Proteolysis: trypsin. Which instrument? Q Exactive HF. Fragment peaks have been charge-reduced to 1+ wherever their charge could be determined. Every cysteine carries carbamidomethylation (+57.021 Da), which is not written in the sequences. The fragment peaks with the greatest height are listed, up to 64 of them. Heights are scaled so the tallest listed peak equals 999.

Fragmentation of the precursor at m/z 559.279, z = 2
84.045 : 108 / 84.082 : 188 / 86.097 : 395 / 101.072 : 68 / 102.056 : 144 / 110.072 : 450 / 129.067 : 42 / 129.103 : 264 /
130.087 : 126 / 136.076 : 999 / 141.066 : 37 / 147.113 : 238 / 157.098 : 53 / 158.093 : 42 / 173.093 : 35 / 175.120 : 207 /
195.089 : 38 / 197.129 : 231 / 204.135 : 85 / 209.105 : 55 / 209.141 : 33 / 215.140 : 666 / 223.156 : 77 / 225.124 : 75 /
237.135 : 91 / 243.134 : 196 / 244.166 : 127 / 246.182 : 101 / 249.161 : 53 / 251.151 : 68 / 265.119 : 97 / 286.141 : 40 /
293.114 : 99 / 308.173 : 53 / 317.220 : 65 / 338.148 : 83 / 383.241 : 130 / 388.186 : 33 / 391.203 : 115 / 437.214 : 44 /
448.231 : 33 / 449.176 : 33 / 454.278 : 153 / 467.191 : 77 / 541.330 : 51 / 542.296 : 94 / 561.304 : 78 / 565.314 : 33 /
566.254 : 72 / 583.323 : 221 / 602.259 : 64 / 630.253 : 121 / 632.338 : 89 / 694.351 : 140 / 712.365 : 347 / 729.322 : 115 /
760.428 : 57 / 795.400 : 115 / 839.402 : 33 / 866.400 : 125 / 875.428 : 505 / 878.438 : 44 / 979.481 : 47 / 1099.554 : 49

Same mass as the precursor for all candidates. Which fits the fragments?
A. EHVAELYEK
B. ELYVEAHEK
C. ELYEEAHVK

The answer is ELYEEAHVK, option C. Matched b and y ions: 3 for A, 4 for B and 8 for C.

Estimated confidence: confident
Explained peaks:
mz,ion
136.076,Y immonium
215.140,a2
875.428,y7
110.072,H immonium
86.097,L/I immonium
712.365,y6
129.103,y1-H2O
147.113,y1
583.323,y5
243.134,b2
84.082,K-NH3 immonium
454.278,y4
102.056,a1
694.351,y6-H2O
383.241,y3
130.087,y1-NH3
84.045,E-H2O immonium
246.182,y2
293.114,internal-YE
265.119,internal-YE-CO
237.135,internal-HV
338.148,internal-EAH
467.191,internal-EEAH
225.124,b2-H2O
209.105,internal-AH
308.173,internal-AHV
437.214,internal-EAHV
388.186,b3-H2O
565.314,y5-H2O
209.141,internal-HV-CO